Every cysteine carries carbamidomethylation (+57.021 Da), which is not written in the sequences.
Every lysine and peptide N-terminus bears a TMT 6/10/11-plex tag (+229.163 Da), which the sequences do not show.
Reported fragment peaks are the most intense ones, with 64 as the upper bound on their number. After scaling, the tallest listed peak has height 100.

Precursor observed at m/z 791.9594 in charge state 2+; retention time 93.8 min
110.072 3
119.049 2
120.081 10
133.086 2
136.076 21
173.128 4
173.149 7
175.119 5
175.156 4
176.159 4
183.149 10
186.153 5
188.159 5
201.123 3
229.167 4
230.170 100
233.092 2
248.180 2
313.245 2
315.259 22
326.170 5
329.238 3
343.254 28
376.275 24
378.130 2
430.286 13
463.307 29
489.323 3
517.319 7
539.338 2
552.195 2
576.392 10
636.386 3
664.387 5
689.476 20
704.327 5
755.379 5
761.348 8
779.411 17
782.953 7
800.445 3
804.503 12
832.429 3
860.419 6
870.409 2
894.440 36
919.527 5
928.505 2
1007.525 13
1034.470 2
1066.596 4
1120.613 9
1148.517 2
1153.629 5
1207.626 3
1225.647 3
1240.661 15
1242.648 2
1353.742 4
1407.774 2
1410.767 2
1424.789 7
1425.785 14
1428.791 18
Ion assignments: 376.275 y1, 463.307 y2, 576.392 y3, 689.476 y4, 804.503 y5, 919.527 y6, 1066.596 y7, 1153.629 y8, 1240.661 y9, 343.254 b1, 430.286 b2, 517.319 b3, 664.387 b4, 779.411 b5, 894.440 b6, 1007.525 b7, 1120.613 b8, 315.259 a1, 489.323 a3, 782.953 p-H2O^2, 173.128 int IS-CO, 201.123 int IS, 378.130 int FDD, 120.081 imm F, 230.170 whole tag
Plausible peptides:
  ISSFDDLISK [confident, 99%]
Modified residues: only the fixed ones; Chemical formula: C66[13C]8H121N13[15N]2O22; Theoretical neutral mass: 1581.9020 Da; Error: +1.4 ppm; Matched intensity: 69%; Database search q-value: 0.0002; Neutral mass: 1581.904 Da; Termini: one end was not made by the enzyme

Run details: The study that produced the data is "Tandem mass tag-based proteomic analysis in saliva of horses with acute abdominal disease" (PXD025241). Species: Equus caballus. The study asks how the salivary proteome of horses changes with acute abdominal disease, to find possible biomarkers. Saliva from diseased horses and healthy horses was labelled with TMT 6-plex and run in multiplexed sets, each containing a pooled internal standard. Sample conditions: material: saliva; mixed conditions: acute abdominal disease and healthy horses with pooled internal standard. Digestion: trypsin. Instrument = Q Exactive Plus.